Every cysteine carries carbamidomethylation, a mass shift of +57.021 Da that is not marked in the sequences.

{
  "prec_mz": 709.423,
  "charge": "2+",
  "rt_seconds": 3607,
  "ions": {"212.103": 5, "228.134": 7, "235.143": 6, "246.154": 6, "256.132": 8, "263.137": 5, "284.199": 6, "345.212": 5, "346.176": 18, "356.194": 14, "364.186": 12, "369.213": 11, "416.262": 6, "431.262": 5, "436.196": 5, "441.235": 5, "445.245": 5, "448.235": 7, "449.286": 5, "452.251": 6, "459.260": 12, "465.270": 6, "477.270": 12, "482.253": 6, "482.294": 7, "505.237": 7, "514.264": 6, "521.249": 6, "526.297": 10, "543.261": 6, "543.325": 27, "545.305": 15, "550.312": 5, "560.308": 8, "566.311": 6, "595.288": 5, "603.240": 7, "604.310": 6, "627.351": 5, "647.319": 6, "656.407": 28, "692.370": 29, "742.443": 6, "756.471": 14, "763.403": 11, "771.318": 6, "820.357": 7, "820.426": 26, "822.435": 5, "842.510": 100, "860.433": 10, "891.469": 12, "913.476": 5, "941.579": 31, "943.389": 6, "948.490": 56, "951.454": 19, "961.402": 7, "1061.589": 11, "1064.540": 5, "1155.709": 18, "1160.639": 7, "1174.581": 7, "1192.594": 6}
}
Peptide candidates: {"YVTLVSVLPAISR": "99%"}
Modified residues: none
Intensity explained: 39%
Bonds covered: 6 of 12
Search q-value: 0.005
Residues whose order the peaks leave open: Y1-V2, S6-V7, P9-R13
Annotated peaks: 543.325 y_5 | 656.407 y_6 | 842.510 y_8 | 941.579 y_9 | 1155.709 y_11 | 263.137 b_2 | 364.186 b_3 | 477.270 b_4 | 526.297 y_5-NH3 | 346.176 b_3-H2O | 459.260 b_4-H2O | 235.143 a_2 | 369.213 internal PAIS

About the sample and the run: The sample was sourced from Arabidopsis thaliana. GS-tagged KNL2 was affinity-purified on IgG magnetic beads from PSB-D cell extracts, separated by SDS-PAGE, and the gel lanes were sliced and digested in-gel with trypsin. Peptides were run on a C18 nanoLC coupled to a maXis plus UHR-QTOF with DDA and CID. Sample details: extract: IgG bead affinity purification, in-gel tryptic digest. Digested with trypsin. Instrument of acquisition: maXis.